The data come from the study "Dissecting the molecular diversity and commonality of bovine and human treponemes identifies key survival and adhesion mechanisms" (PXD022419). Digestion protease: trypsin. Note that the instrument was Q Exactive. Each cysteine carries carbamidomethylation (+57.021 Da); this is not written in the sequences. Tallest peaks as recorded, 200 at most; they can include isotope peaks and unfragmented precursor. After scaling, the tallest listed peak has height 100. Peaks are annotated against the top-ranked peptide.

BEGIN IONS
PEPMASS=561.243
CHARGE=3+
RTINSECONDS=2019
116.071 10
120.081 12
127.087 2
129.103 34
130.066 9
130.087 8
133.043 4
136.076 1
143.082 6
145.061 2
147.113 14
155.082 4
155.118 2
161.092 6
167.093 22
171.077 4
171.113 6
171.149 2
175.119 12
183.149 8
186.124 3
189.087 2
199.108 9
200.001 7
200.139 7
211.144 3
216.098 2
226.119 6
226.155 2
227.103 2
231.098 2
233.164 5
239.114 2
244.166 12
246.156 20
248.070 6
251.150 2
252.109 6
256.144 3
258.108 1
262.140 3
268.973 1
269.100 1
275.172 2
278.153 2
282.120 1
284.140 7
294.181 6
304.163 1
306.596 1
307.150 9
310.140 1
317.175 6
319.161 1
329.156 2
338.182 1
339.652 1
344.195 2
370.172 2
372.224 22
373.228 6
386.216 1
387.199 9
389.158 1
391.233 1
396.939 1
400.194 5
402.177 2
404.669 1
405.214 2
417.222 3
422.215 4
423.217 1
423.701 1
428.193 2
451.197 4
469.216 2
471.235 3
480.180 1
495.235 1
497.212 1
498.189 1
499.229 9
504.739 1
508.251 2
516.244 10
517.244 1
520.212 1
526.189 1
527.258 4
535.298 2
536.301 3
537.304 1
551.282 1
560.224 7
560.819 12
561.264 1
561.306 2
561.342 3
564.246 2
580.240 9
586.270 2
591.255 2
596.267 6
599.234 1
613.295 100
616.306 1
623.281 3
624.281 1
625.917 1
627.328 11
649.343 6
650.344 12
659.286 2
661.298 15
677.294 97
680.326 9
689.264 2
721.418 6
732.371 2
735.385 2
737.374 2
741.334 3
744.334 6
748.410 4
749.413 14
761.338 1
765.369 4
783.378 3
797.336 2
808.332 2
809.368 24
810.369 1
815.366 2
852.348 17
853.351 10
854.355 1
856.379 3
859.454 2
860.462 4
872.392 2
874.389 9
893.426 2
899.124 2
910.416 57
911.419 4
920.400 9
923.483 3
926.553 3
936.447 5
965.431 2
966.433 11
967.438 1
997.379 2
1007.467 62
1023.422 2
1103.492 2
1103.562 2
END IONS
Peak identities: 133.043: Imm-C(cam), 175.119: y1, 248.070: b2, 304.163: y2, 387.199: y3-CH4SO, 402.177: b7 2+, 404.669: y6 2+, 451.197: y3, 516.244: y4-CH4SO, 517.244: y4-CH4SO iso1, 580.240: y4, 613.295: y5-CH4SO, 677.294: y5, 744.334: y6-CH4SO, 808.332: y6, 815.366: y7-CH4SO, 856.379: b8-H2O, 872.392: y8-CH4SO, 874.389: b8, 1023.422: y9
Best hit: SCKPWSGAMPEM[+15.9949]ER (confidence 99%)
Formula: C69H108N20O23S3 | Calculated monoisotopic mass: 1680.7058 Da | Share of listed intensity explained: 27% | Bonds covered: 9 of 13 | From protein: 2-hydroxyacyl-CoA dehydratase subunit D (fldB, A0A0B7GS50) | Position in protein: 356-369 | Observed mass: 1680.707 Da | Residues whose order the peaks leave open: S1-C2, K3-W5, S6-G7
Another precursor seems to contribute: LPTEEEQFK [z=2] - 147.113: y1, 211.144: b2, 294.181: y2, 551.282: y4, 680.326: y5, 809.368: y6, 910.416: y7, 1007.467: y8